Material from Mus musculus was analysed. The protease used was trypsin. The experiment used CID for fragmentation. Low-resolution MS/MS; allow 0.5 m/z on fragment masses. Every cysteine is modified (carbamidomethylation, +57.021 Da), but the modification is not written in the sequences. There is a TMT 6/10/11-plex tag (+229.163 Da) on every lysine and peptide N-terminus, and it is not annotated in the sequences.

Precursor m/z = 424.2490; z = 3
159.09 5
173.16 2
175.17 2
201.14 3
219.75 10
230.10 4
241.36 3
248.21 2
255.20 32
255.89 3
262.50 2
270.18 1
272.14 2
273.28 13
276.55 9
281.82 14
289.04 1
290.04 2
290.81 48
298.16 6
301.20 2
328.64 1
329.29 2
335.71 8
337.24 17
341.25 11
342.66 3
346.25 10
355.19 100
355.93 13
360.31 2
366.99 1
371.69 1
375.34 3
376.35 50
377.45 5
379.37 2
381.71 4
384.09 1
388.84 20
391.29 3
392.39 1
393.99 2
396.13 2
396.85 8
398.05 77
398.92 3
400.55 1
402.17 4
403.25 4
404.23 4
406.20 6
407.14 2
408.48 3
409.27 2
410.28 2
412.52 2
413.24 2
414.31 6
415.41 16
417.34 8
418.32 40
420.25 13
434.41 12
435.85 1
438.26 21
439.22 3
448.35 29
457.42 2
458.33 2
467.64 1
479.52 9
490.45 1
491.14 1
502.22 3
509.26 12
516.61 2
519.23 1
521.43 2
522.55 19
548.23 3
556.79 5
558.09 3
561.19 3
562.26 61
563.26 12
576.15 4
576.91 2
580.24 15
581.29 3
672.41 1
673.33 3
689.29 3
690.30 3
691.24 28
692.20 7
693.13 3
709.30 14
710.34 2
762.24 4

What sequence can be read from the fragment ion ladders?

Precursor neutral mass is 1269.725 Da (m/z 424.2490, charge state 3+).

y series, C-terminal end first, starting from the mass of water plus a proton (19.018):
y1 376.35: +357.33 = K(+229.16)
y2 562.26: +185.91 = W
y3 691.24: +128.98 = E
Step from the last y ion to MH+: 579.49 = a stretch that the mass alone does not identify

b series, read from the N-terminus, beginning at a proton (1.007):
b2 438.26: +437.25 = perhaps A + H, after taking off the terminal +229.16 (order unknown)
b3 509.26: +71.00 = A
b4 580.24: +70.98 = A
b5 709.30: +129.06 = E
Subtract the last b ion from the whole peptide (MH+, less water): 543.42 = perhaps K(+229.16) + W (order unknown)

So far the sequence reads [437.25 Da]AAEWK, with masses in place of the unread parts.

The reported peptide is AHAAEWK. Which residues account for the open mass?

(tmt)-AH weighs 437.259, for the gap of 437.25.
The peptide's calculated mass is 1269.724 Da.

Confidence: confident
Peak labels: 355.19 (b5^2); 562.26 (y2); 376.35 (y1); 290.81 (b4^2); 418.32 (precursor-18^3); 255.20 (b3^2); 448.35 (b6^2); 691.24 (y3); 438.26 (b2); 580.24 (b4); 709.30 (b5); 281.82 (y2^2 or b4-18^2); 420.25 (b2-18); 563.26 (y2 isotope); 509.26 (b3); 346.25 (y3^2 or b5-18^2); 219.75 (b2^2); 417.34 (y5^2); 692.20 (y3 isotope); 377.45 (y1 isotope); 159.09 (imm. W); 381.71 (y4^2); 673.33 (y3-18); 581.29 (b4 isotope); 439.22 (b2 isotope); 710.34 (b5 isotope)